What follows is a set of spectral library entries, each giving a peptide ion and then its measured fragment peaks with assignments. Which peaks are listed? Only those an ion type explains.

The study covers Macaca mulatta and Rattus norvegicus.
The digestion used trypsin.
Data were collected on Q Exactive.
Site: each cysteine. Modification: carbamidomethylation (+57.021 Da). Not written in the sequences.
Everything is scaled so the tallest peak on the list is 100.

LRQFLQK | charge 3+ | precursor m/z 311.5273
84.04, Intensität 16 (Imm-Q-NH3)
84.08, Intensität 40 (Imm-K-NH3)
86.10, Intensität 100 (Imm-L/I)
101.07, Intensität 11 (Imm-Q)
120.08, Intensität 49 (Imm-F)
129.10, Intensität 34 (y1-H2O)
130.09, Intensität 13 (y1-NH3)
147.11, Intensität 17 (y1)
253.16, Intensität 14 (b2-NH3)
257.16, Intensität 13 (y2-H2O)
258.14, Intensität 23 (y2-NH3)
270.19, Intensität 13 (b2)
275.17, Intensität 5 (y2)
388.25, Intensität 7 (y3)
398.25, Intensität 13 (b3)
517.32, Intensität 10 (a4)
528.29, Intensität 8 (b4-NH3)
545.32, Intensität 16 (b4)
Estimated probability: 98%

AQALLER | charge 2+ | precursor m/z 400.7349
84.04, Intensität 19 (Imm-E-H2O)
86.10, Intensität 100 (Imm-L/I)
101.07, Intensität 18 (Imm-Q)
102.06, Intensität 10 (Imm-E)
175.12, Intensität 43 (y1)
183.08, Intensität 35 (b2-NH3)
200.10, Intensität 46 (b2)
271.14, Intensität 11 (b3)
287.13, Intensität 3 (y2-NH3)
298.21, Intensität 5 (internal-ALL)
304.16, Intensität 9 (y2)
356.21, Intensität 13 (y6-H2O++)
417.24, Intensität 22 (y3)
530.33, Intensität 25 (y4)
601.36, Intensität 96 (y5)
712.39, Intensität 12 (y6-NH3)
Estimated probability: 98%

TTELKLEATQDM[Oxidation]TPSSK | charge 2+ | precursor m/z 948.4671
185.09, Intensität 29 (b2-H2O)
203.10, Intensität 20 (b2)
234.14, Intensität 18 (y2)
242.19, Intensität 19 (internal-LK)
243.13, Intensität 10 (internal-EL)
314.13, Intensität 66 (b3-H2O)
332.15, Intensität 69 (b3)
400.22, Intensität 11 (y4-H2O)
401.20, Intensität 5 (y4-NH3)
418.23, Intensität 100 (y4)
427.22, Intensität 11 (b4-H2O)
445.23, Intensität 33 (b4)
519.28, Intensität 10 (y5)
573.33, Intensität 9 (b5)
666.32, Intensität 23 (y6)
668.40, Intensität 31 (b6-H2O)
686.41, Intensität 44 (b6)
717.34, Intensität 8 (y13-H2O++)
781.34, Intensität 9 (y7)
782.90, Intensität 7 (y14++)
815.46, Intensität 25 (b7)
886.50, Intensität 24 (b8)
916.47, Intensität 31 (precursor-CH4SO++)
939.46, Intensität 9 (precursor-H2O++)
946.45, Intensität 11 (y9-CH4SO)
1010.45, Intensität 37 (y9)
1017.48, Intensität 19 (y10-CH4SO)
1081.47, Intensität 46 (y10)
1146.52, Intensität 34 (y11-CH4SO)
1192.52, Intensität 7 (y11-H2O)
1210.52, Intensität 55 (y11)
1230.62, Intensität 9 (b11)
1259.60, Intensität 32 (y12-CH4SO)
1323.60, Intensität 69 (y12)
1387.71, Intensität 19 (y13-CH4SO)
1451.72, Intensität 21 (y13)
1460.70, Intensität 7 (b13-H2O)
1478.68, Intensität 8 (b13)
Estimated probability: 99%

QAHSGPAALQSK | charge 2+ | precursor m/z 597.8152
84.04, Intensität 20 (Imm-Q-NH3)
84.08, Intensität 64 (Imm-K-NH3)
86.10, Intensität 29 (Imm-L/I)
101.07, Intensität 22 (a1)
101.11, Intensität 4 (Imm-K)
110.07, Intensität 56 (Imm-H)
127.09, Intensität 17 (internal-GP-CO)
129.10, Intensität 100 (y1-H2O)
130.09, Intensität 22 (y1-NH3)
147.11, Intensität 43 (y1)
155.08, Intensität 14 (internal-GP)
182.09, Intensität 11 (b2-H2O)
216.10, Intensität 4 (internal-QS)
216.13, Intensität 9 (y2-H2O)
225.10, Intensität 10 (internal-HS)
234.14, Intensität 30 (y2)
240.13, Intensität 12 (internal-PAA)
319.15, Intensität 9 (b3-H2O)
320.13, Intensität 12 (b3-NH3)
337.16, Intensität 11 (b3)
344.19, Intensität 7 (y3-H2O)
345.17, Intensität 13 (y3-NH3)
362.20, Intensität 11 (y3)
407.17, Intensität 9 (b4-NH3)
475.29, Intensität 8 (y4)
489.26, Intensität 14 (y10-H2O++)
498.27, Intensität 19 (y10++)
533.78, Intensität 4 (y11++)
588.81, Intensität 26 (precursor-H2O++)
589.30, Intensität 33 (precursor-NH3++)
702.33, Intensität 9 (b8-H2O)
703.31, Intensität 15 (b8-NH3)
714.41, Intensität 13 (y7)
720.34, Intensität 8 (b8)
771.43, Intensität 22 (y8)
816.40, Intensität 12 (b9-NH3)
858.46, Intensität 40 (y9)
995.52, Intensität 14 (y10)
Estimated probability: 99%